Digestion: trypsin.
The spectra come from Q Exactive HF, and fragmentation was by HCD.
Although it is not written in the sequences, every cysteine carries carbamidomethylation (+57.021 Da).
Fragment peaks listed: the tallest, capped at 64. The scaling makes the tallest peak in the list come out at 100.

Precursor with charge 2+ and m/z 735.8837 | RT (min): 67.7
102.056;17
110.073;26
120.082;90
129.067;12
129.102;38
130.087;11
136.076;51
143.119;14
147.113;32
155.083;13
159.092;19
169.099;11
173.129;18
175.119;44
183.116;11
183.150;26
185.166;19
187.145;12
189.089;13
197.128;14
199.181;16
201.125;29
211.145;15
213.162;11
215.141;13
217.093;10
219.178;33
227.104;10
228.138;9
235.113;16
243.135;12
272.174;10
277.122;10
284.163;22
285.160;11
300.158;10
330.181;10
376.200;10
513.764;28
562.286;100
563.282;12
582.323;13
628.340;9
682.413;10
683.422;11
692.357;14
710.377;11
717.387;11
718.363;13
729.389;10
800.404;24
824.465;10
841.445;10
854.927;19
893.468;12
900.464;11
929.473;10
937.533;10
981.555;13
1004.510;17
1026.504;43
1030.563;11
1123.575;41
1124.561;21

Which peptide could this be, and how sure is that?
  FSLPPEAFYMIR 99%

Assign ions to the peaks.
175.119 → y1+
729.389 → y5+
800.404 → y6+
929.473 → y7+
1026.504 → y8+
513.764 → y8++
1123.575 → y9+
562.286 → y9++
235.113 → b2+
217.093 → b2-H2O+
330.181 → b3-H2O+
102.056 → immonium E
120.082 → immonium F
136.076 → immonium Y

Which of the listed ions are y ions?
y1, y5, y6, y7, y8 and y9.